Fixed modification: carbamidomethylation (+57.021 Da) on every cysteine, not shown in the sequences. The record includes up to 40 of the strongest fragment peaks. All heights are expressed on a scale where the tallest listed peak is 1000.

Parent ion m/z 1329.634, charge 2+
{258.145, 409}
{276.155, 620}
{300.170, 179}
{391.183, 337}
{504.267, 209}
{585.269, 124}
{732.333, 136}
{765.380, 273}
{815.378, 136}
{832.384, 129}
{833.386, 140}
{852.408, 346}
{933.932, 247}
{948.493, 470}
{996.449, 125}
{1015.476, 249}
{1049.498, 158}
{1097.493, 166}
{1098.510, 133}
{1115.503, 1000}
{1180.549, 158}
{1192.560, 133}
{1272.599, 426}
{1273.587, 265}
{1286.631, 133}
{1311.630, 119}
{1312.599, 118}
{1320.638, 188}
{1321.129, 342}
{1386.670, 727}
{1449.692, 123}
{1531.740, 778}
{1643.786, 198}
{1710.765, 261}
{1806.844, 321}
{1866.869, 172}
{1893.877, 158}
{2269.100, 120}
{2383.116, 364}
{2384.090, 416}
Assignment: LWYTLDRPPEDWAYSGGFIDEK
Match confidence: confident
Competing matches: -
PTMs: none
Molecular formula: C125H172N28O37
Cleavages seen: 11 of 21
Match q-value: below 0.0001
Protein: NADH-cytochrome b5 reductase (NEMVEDRAFT_v1g167869, A7S8X8)
Neutral mass: 2657.253 Da
Assigned peaks:
- y2, 276.155
- y3, 391.183
- y4, 504.267
- y7, 765.380
- y8, 852.408
- y9, 1015.476
- y11, 1272.599
- y15, 1710.765
- y16, 1866.869
- y16^2+, 933.932
- y19^2+, 1098.510
- b2, 300.170
- b7, 948.493
- b11, 1386.670
- b13, 1643.786
- b14, 1806.844
- b15, 1893.877
- b20, 2383.116
- y2-H2O, 258.145
- prec-H2O^2+, 1320.638
- prec-NH3^2+, 1321.129

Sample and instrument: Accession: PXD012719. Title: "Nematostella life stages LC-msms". The biological source of the sample is Nematostella vectensis. The digestion used trypsin. Peptides were fragmented with HCD and the spectra were recorded on Q Exactive.